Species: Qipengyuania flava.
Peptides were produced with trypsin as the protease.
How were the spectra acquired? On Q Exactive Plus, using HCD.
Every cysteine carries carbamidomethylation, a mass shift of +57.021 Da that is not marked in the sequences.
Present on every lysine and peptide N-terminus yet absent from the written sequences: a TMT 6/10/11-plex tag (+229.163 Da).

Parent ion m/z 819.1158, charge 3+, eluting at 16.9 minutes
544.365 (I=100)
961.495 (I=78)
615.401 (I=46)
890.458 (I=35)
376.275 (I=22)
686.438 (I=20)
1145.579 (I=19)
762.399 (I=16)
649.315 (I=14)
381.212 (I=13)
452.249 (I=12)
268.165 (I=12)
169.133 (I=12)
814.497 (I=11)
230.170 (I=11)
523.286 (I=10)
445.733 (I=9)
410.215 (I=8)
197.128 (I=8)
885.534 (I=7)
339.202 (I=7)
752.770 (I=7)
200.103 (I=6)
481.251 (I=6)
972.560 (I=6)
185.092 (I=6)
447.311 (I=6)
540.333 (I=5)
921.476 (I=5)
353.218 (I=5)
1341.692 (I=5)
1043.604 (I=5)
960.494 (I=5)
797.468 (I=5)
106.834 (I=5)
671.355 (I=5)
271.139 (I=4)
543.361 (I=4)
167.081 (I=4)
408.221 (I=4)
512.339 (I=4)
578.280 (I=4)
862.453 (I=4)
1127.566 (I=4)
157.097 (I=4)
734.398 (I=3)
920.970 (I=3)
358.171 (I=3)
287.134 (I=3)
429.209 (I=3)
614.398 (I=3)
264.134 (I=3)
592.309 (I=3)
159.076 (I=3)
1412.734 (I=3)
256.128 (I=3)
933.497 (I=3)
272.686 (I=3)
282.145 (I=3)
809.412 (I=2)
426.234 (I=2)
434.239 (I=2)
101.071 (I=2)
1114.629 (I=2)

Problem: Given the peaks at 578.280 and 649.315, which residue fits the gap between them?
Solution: The step is 71.035; alanine (A) has residue mass 71.037 and matches it.

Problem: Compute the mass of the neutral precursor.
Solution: Result 2454.326 Da; calc: (m/z − 1.00728) × 3.

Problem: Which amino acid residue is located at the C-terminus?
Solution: Lysine (K)

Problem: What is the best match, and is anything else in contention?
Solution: SCTAIGAAPSPVAASAQAAPAK 99%

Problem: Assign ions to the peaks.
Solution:
101.07,imm(Q)
157.10,int(PS-CO)
159.08,int(AS)
167.08,int(PS-H2O)
169.13,int(PV-CO)
185.09,int(PS)
197.13,int(PV)
200.10,int(AQ)
230.17,tag ion
256.13,int(APS)
264.13,int(PSP-H2O)
268.17,int(PVA)
271.14,int(AQA)
272.69,y3²⁺
282.15,int(PSP)
287.13,int(SAQ)
339.20,int(PVAA)
358.17,int(ASAQ)
376.28,y1
381.21,int(PSPV)
426.23,int(PVAAS)
447.31,y2
452.25,int(PSPVA)
523.29,int(PSPVAA)
544.37,y3
578.28,b3
615.40,y4
649.32,b4
686.44,y5
762.40,b5
797.47,y6-NH3
814.50,y6
885.53,y7
890.46,b7
933.50,a8
961.50,b8
972.56,y8
1043.60,y9
1114.63,y10
1127.57,b10-H2O
1145.58,b10
1341.69,b12
1412.73,b13

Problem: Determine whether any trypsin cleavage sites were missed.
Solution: None present.

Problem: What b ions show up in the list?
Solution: b3, b4, b5, b7, b8, b10, b12 and b13.